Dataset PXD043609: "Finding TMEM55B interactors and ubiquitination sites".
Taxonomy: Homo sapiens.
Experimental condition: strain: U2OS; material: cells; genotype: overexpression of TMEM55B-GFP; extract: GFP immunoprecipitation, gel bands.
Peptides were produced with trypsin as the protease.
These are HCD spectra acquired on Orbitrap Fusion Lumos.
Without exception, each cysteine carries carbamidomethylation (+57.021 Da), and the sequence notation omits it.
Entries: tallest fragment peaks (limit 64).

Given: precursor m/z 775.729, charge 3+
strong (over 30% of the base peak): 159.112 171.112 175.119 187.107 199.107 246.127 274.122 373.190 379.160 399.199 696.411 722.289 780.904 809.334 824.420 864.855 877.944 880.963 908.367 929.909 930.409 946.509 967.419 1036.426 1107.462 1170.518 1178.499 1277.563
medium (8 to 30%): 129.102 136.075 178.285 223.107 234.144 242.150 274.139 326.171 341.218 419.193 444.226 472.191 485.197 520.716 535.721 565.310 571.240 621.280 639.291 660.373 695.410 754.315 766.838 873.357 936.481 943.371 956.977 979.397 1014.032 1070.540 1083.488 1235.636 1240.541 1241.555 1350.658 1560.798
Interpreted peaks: 129.102 y1-H2O+, 136.075 Imm-Y, 159.112 a2+, 187.107 b2+, 274.139 b3+, 326.171 internal PLD, 379.160 internal SYQ, 399.199 y3+, 419.193 b4-H2O+, 780.904 y14++, 824.420 y15++, 880.963 y16++, 936.481 y17-NH3++, 946.509 y8+, 1235.636 y11+, 1350.658 y12+, 1560.798 y14+
Possible sequences: {"SVSYQLSPLDSTTPHTLVHDK": "fairly high"}
Modifications: none
Formula: C102H161N27O35
Calculated mass: 2324.1648 Da
Observed mass: 2324.165 Da
Order not fixed by the main ion series: S1-V2, Y4-Q5, P8-L9, S11-T13, P14-V18, H19-K21